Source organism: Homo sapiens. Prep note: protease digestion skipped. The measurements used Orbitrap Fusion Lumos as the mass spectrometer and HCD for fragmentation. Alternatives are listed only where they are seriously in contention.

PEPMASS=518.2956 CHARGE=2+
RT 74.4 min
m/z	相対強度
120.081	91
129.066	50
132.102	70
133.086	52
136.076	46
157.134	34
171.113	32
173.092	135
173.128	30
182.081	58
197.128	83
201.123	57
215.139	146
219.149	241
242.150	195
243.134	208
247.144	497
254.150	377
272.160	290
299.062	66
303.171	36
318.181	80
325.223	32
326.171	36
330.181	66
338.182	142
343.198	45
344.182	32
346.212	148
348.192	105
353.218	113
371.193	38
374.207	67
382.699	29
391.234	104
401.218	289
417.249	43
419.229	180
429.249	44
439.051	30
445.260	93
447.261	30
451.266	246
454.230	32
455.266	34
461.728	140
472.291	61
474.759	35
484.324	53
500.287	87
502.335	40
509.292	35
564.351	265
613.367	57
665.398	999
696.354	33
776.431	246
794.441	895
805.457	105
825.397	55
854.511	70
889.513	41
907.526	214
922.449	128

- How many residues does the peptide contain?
  Peptide length = 9 residues.

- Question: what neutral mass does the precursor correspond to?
  1034.577 Da. Working: subtract the proton mass 1.00728 from the m/z, then multiply by 2.

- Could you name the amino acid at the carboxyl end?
  Tyrosine (Y).

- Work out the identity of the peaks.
  y1 +Y: 182.081
y2 +R: 338.182
y3 +L: 451.266
y4 +L: 564.351
y5 +T: 665.398
y6 +E: 794.441
y7 +L: 907.526
b2 +GA: 129.066
b3 +L: 242.150
b4 +E: 371.193
b8: 854.511
y6-H2O: 776.431
y7-H2O: 889.513
y7-H2O 2+: 445.260
b5-H2O: 454.230
a4: 343.198
precursor-H2O 2+: 509.292
int. TL-H2O: 197.128
int. TL: 215.139
int. LE: 243.134
int. LET-H2O: 326.171
int. LET: 344.182
int. TLLR: 484.324
immonium Y: 136.076

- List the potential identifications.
  GALETLLRY [near certain]